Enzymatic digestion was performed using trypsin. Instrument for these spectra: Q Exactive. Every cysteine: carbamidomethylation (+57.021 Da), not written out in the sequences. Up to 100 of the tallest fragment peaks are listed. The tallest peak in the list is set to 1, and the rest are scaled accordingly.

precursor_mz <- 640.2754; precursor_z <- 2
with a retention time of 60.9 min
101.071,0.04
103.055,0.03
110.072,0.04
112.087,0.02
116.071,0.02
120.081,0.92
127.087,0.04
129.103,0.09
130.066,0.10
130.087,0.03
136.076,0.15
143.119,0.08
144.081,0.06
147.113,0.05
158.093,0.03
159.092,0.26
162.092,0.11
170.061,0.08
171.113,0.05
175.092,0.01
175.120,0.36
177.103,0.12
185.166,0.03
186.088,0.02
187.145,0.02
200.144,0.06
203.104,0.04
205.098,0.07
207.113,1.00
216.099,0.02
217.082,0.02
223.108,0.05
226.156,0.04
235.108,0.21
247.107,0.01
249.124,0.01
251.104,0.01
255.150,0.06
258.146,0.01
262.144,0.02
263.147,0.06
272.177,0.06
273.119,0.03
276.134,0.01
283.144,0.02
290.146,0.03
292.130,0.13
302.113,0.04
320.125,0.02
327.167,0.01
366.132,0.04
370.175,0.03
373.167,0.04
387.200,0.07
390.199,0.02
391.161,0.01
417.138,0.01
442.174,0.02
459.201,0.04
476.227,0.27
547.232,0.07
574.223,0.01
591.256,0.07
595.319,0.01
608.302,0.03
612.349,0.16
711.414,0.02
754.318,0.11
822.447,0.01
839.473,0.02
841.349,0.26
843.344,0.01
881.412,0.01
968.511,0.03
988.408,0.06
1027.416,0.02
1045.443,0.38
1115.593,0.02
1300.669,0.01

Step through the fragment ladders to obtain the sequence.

The precursor appears at m/z 640.2754 with charge 2+; its neutral mass is 1278.536 Da.

The y ladder begins at 19.018 (water plus a proton) and is read from the C-terminus:
y1 175.120: +156.102 = R
y2 290.146: +115.026 = D
y3 476.227: +186.081 = W
y4 591.256: +115.029 = D
y5 754.318: +163.062 = Y
y6 841.349: +87.031 = S
y8 1045.443: +204.094 = possibly F + G (order not shown)
Last y -> MH+ (whole peptide): 234.10 = possibly A + Y, or F + S, or H + P (order not shown)

b series, read from the N-terminus, beginning at a proton (1.007):
b2 235.108: +234.101 = possibly A + Y, or F + S, or H + P (order not shown)
b3 292.130: +57.022 = G

Between the cleavages of b 292.130 and y 841.349, by the precursor mass: 147.07 = F

Combined: <gap 234.101>GFSYDWDR. These steps give only the mass of each gap.

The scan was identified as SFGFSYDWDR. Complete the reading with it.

SF weighs 234.100, for the gap of 234.101.
The whole peptide comes to 1278.531 Da, against 1278.536 measured.

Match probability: 0.99
Peak identities:
Imm-R-NH3	112.087
Imm-F	120.081
Imm-Y	136.076
y1-NH3	158.093
Imm-W	159.092
y1	175.120
int(FG-CO)	177.103
int(FG)	205.098
a2	207.113
int(SY-CO)	223.108
b2	235.108
int(SY)	251.104
y2-NH3	273.119
y2	290.146
b3	292.130
int(DW)	302.113
int(SYD)	366.132
int(DWD)	417.138
y3-NH3	459.201
y3	476.227
y4-NH3	574.223
y4	591.256
y5	754.318
y6	841.349
y8	1045.443
Likely interfering peptide: WLDGFANFEQVPKPDR [z=3] - y3 387.200, y5 612.349, y6 711.414, y7 839.473, y9 1115.593, y11 1300.669